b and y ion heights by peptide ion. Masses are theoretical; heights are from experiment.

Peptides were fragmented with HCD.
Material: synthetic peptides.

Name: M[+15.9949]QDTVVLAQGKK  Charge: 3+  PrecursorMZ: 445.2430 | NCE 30
147.113=13 = y1 / 266.166=9 = y5^2+ / 275.208=7 = y2 / 276.101=20 = b2 / 322.708=17 = y6^2+ / 332.229=29 = y3 / 372.242=14 = y7^2+ / 391.128=16 = b3
421.777=2 = y8^2+ / 460.288=26 = y4 / 472.300=4 = y9^2+ / 492.176=30 = b4 / 529.814=6 = y10^2+ / 531.325=100 = y5 / 591.244=32 = b5 / 644.409=92 = y6
690.313=22 = b6 / 743.477=32 = y7 / 803.397=1 = b7 / 842.546=3 = y8

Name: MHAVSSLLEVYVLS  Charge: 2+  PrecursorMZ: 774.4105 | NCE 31
110.071=2 = imm. H / 219.134=22 = y2 / 269.107=9 = b2 / 318.202=2 = y3 / 340.144=8 = b3 / 363.684=2 = b7^2+ / 420.226=16 = b8^2+ / 439.212=9 = b4
481.266=2 = y4 / 484.747=60 = b9^2+ / 526.244=5 = b5 / 534.281=38 = b10^2+ / 613.276=4 = b6 / 615.813=9 = b11^2+ / 726.360=22 = b7 / 839.444=27 = b8
968.487=100 = b9 / 1067.555=79 = b10 / 1230.619=29 = b11 / 1329.687=7 = b12

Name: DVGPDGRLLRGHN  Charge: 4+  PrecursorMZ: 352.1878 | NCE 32
133.061=56 = y1 / 215.103=16 = b2 / 308.182=26 = y8^3+ / 327.141=4 = y3 / 346.525=3 = y9^3+ / 355.209=4 = y6^2+ / 378.876=40 = y10^3+ / 379.544=5 = b11^3+
397.883=22 = y11^3+ / 433.259=10 = y7^2+ / 461.770=77 = y8^2+ / 483.242=4 = y4 / 519.284=100 = y9^2+ / 567.810=9 = y10^2+ / 596.321=11 = y11^2+ / 596.326=11 = y5
709.410=6 = y6 / 922.533=4 = y8

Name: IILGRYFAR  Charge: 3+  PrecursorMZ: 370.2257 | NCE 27
175.119=5 = y1 / 227.175=4 = b2 / 246.156=1 = y2 / 356.698=1 = y5^2+ / 385.209=8 = y6^2+ / 393.224=1 = y3 / 441.751=100 = y7^2+ / 498.293=54 = y8^2+
556.288=3 = y4

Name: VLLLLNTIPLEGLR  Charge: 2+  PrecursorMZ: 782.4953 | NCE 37
175.119=12 = y1 / 213.160=100 = b2 / 288.203=1 = y2 / 326.244=67 = b3 / 345.224=24 = y3 / 439.328=12 = b4 / 474.267=3 = y4 / 552.412=2 = b5
587.351=2 = y5 / 684.404=78 = y6 / 767.503=1 = b7 / 797.488=20 = y7 / 898.536=23 = y8 / 1012.579=63 = y9 / 1125.663=47 = y10 / 1238.747=20 = y11
1351.831=7 = y12 / 1464.915=1 = y13

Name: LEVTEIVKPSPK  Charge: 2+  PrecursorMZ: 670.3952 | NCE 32
147.113=13 = y1 / 243.134=100 = b2 / 244.166=24 = y2 / 331.198=5 = y3 / 342.202=15 = b3 / 384.753=2 = y7^2+ / 428.250=42 = y4 / 443.250=18 = b4
449.274=4 = y8^2+ / 499.798=25 = y9^2+ / 549.332=29 = y10^2+ / 556.345=31 = y5 / 572.293=10 = b5 / 613.853=8 = y11^2+ / 655.414=37 = y6 / 685.377=6 = b6
768.498=35 = y7 / 784.445=3 = b7 / 897.540=34 = y8 / 998.588=64 = y9 / 1097.656=33 = y10 / 1226.699=3 = y11

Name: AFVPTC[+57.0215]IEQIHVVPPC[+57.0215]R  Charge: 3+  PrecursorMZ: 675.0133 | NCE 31
175.119=4 = y1 / 219.113=81 = b2 / 265.131=1 = y4^2+ / 318.181=8 = b3 / 415.234=1 = b4 / 432.202=4 = y3 / 432.729=5 = y7^2+ / 489.271=1 = y8^2+
529.255=100 = y4 / 553.300=1 = y9^2+ / 617.822=5 = y10^2+ / 628.324=32 = y5 / 674.364=15 = y11^2+ / 727.392=19 = y6 / 754.379=17 = y12^2+ / 804.903=16 = y13^2+
844.945=4 = b15^2+ / 853.429=39 = y14^2+ / 864.451=27 = y7 / 902.964=2 = y15^2+ / 977.535=7 = y8 / 1105.594=5 = y9 / 1234.636=6 = y10 / 1347.720=2 = y11
1507.751=1 = y12

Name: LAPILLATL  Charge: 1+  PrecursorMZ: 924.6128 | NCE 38
132.102=2 = y1 / 185.128=28 = b2 / 233.150=12 = y2 / 282.181=100 = b3 / 304.187=2 = y3 / 395.265=71 = b4 / 417.271=1 = y4 / 508.349=30 = b5
621.433=3 = b6 / 692.471=1 = b7 / 740.492=1 = y7

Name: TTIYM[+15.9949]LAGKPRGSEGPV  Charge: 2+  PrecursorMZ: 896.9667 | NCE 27
203.103=9 = b2 / 215.139=14 = y2 / 272.160=7 = y3 / 316.187=8 = b3 / 479.250=15 = b4 / 626.285=11 = b5 / 657.845=14 = y13^2+ / 739.370=89 = b6
739.377=89 = y14^2+ / 761.390=28 = b14^2+ / 795.919=26 = y15^2+ / 798.410=100 = y8 / 810.407=9 = b7 / 926.505=23 = y9 / 983.527=87 = y10 / 995.523=9 = b9
1054.564=86 = y11 / 1167.648=41 = y12 / 1314.683=17 = y13 / 1477.747=11 = y14

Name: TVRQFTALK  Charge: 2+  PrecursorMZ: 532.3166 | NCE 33
147.113=54 = y1 / 260.197=24 = y2 / 316.679=2 = b5^2+ / 331.234=7 = y3 / 357.224=8 = b3 / 367.203=7 = b6^2+ / 402.722=5 = b7^2+ / 432.282=4 = y4
481.793=2 = y8^2+ / 485.283=4 = b4 / 579.350=1 = y5 / 632.352=8 = b5 / 707.409=2 = y6 / 733.399=21 = b6 / 804.436=100 = b7 / 863.510=5 = y7
917.520=42 = b8

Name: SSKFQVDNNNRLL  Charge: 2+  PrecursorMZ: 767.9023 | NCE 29
132.102=1 = y1 / 175.071=5 = b2 / 245.186=2 = y2 / 303.166=28 = b3 / 401.287=7 = y3 / 450.235=53 = b4 / 515.330=10 = y4 / 578.293=24 = b5
616.823=2 = y10^2+ / 629.373=12 = y5 / 645.813=25 = b11^2+ / 677.362=21 = b6 / 680.870=61 = y11^2+ / 702.355=22 = b12^2+ / 724.386=14 = y12^2+ / 743.416=58 = y6
792.389=13 = b7 / 858.443=87 = y7 / 906.432=2 = b8 / 957.511=86 = y8 / 1020.474=2 = b9 / 1085.570=92 = y9 / 1134.517=1 = b10 / 1232.638=100 = y10
1360.733=3 = y11